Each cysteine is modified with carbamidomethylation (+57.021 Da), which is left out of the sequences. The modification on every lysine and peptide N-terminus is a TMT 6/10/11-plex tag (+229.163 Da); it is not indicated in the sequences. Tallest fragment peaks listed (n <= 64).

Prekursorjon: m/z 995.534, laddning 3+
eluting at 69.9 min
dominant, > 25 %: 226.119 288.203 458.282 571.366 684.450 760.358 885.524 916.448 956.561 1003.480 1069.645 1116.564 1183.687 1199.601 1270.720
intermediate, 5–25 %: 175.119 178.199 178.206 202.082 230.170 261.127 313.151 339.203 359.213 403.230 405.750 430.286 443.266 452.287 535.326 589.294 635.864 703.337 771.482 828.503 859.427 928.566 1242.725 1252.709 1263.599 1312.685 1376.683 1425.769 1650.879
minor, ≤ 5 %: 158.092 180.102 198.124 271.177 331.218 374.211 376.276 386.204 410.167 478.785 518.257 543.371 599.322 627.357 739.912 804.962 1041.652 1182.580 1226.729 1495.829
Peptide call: EVILSGGAINSPQLLM[Oxidation]LSGVGNADDLR
Assignment confidence: secure, 99%
Monoisotopic mass: 2983.5851 Da
Matched intensity: 92%
Bonds covered: 25 of 26
From protein: Choline dehydrogenase, mitochondrial (Chdh, Q8BJ64)
Position in protein: 293-319
Organism: Mus musculus
Explained peaks: 158.092 [y(1)-NH3], 175.119 [y(1)], 198.124 [int. PQ-CO], 202.082 [int. NS], 226.119 [int. PQ], 230.170 [whole tag], 261.127 [int. LM[Oxidation]], 271.177 [y(2)-NH3], 288.203 [y(2)], 313.151 [int. SPQ], 331.218 [a(1)], 339.203 [int. PQL], 359.213 [b(1)], 374.211 [int. LLM[Oxidation]], 386.204 [y(3)-NH3], 403.230 [y(3)], 430.286 [a(2)], 452.287 [int. PQLL], 458.282 [b(2)], 518.257 [y(4)], 543.371 [a(3)], 571.366 [b(3)], 589.294 [y(5)], 599.322 [int. PQLLM[Oxidation]], 684.450 [b(4)], 703.337 [y(6)], 760.358 [y(7)], 771.482 [b(5)], 828.503 [b(6)], 859.427 [y(8)], 885.524 [b(7)], 916.448 [y(9)], 928.566 [a(8)], 956.561 [b(8)], 1003.480 [y(10)], 1041.652 [a(9)], 1069.645 [b(9)], 1116.564 [y(11)], 1183.687 [b(10)], 1199.601 [y(12)-CH4SO], 1242.725 [a(11)], 1252.709 [b(11)-H2O], 1263.599 [y(12)], 1270.720 [b(11)], 1312.685 [y(13)-CH4SO], 1376.683 [y(13)], 1425.769 [y(14)-CH4SO], 1495.829 [b(13)], 1650.879 [y(16)-CH4SO]

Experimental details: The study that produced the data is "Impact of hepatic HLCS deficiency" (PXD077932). The material is from Mus musculus. Conditions of this sample: run type: fraction series; material: liver; genotype: Hlcs floxed; time: 24 h fasted; tmt mix: eGFP-injected control and iCre-injected Hlcs liver knockout; fraction: 10. The digestion used trypsin. Which instrument and fragmentation? Orbitrap Fusion Lumos and HCD.